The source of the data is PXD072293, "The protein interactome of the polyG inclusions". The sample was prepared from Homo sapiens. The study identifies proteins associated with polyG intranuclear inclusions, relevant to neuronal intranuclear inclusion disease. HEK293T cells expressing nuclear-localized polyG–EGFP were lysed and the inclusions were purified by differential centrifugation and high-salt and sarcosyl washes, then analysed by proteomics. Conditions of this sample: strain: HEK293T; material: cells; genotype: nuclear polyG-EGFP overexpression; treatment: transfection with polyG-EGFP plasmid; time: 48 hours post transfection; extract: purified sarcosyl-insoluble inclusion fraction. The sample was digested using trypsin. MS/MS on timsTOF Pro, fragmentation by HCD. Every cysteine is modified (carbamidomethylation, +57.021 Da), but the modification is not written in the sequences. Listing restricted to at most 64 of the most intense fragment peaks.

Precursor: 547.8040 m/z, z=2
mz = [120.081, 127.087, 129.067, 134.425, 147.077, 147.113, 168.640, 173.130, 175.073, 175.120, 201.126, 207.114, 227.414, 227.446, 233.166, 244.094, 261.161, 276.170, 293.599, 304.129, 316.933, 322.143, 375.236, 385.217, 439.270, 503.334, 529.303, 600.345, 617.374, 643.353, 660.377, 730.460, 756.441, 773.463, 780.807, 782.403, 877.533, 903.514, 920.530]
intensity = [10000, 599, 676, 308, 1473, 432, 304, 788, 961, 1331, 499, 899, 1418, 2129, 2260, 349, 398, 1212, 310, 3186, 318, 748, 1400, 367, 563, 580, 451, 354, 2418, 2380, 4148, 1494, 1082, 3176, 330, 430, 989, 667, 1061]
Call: SSFINK[+43.0058]VTR
Match confidence: 70%
Neutral mass: 1093.593 Da
Fragment assignments:
imm F 120.08
a2 147.08
int VT-CO 173.13
b2 175.07
y1 175.12
int VT 201.13
int FI-CO 233.17
int FI 261.16
y2 276.17
b3-H2O 304.13
b3 322.14
y3 375.24
y4-NH3 529.30
y5-NH3 643.35
y5 660.38
y6-NH3 756.44
y6 773.46
y7-NH3 903.51
y7 920.53